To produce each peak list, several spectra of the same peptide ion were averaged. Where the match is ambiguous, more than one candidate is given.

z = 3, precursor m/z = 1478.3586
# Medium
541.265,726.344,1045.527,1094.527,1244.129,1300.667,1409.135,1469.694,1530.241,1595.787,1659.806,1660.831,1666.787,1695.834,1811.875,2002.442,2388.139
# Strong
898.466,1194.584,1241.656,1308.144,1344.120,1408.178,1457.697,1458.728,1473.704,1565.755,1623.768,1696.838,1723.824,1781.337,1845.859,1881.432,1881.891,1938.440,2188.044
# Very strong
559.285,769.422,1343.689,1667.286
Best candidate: LNTTGAN(deam)AEDLSDALMEAGAVSITFQ(deam)DTHDTPVFEPLPGETR, likely; else LN(deam)TTGANAEDLSDALMEAGAVSITFQ(deam)DTHDTPVFEPLPGETR, long shot
Source protein: Ribosomal protein L11 methyltransferase (prmA, P0A8T1)
Residues: 8-49
Species: Escherichia coli
Peak labels, taking the likeliest candidate: 541.265 (b6-NH3) | 559.285 (y5) | 726.344 (b8-H2O) | 769.422 (y7) | 898.466 (y8) | 1045.527 (y9) | 1094.527 (y19^2) | 1194.584 (y21^2) | 1241.656 (y11) | 1244.129 (y22^2) | 1308.144 (y24^2) | 1408.178 (y26^2) | 1469.694 (b15-H2O) | 1473.704 (y27^2) | 1530.241 (y28^2) | 1565.755 (y29^2) | 1666.787 (y31^2) | 1667.286 (y31^2 M+1) | 1695.834 (y15) | 1696.838 (y15 M+1) | 1938.440 (y36^2) | 2002.442 (y38^2) | 2188.044 (y19) | 2388.139 (y21)

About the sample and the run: Sample from Escherichia coli. Fragment ions were generated by HCD.